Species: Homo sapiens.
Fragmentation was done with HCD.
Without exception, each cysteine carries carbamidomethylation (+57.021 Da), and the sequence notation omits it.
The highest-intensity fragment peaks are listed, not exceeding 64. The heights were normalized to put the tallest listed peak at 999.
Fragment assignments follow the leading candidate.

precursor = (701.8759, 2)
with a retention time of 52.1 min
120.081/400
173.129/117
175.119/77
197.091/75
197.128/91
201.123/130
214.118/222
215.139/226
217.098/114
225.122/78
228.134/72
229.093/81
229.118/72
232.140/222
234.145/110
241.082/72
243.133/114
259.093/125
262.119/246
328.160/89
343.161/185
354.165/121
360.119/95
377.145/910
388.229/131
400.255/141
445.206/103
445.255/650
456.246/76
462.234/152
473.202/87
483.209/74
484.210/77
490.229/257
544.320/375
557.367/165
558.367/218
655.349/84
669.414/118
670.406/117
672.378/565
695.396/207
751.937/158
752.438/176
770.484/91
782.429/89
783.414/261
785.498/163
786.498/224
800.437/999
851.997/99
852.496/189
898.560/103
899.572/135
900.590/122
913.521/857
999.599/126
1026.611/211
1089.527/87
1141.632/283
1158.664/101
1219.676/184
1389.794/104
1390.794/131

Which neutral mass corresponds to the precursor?
It comes to 1401.737 Da, via (m/z − 1.00728) × 2.

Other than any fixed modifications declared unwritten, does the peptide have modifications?
No, none.

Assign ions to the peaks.
175.119 y1, 232.140 y2, 388.229 y4, 445.255 y5, 544.320 y6, 672.378 y7, 800.437 y8, 913.521 y9, 1026.611 y10, 1141.632 y11, 262.119 b2, 377.145 b3, 490.229 b4, 655.349 y7-NH3, 783.414 y8-NH3, 360.119 b3-NH3, 473.202 b4-NH3, 462.234 a4, 201.123 internal DL-CO, 214.118 internal VGG, 228.134 internal QV, 229.118 internal DL, 343.161 internal NDL, 456.246 internal NDLL, 120.081 F immonium

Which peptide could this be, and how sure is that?
#1 FNDLLQQVGGVGR [99%]

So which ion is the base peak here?
For m/z 800.437, the assignment is y8: the last 8 residues (QQVGGVGR), charge 1+.

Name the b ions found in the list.
b2, b3 and b4.

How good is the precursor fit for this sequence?
The calculated m/z equals 701.8755; accordingly, the error equals +0.6 ppm.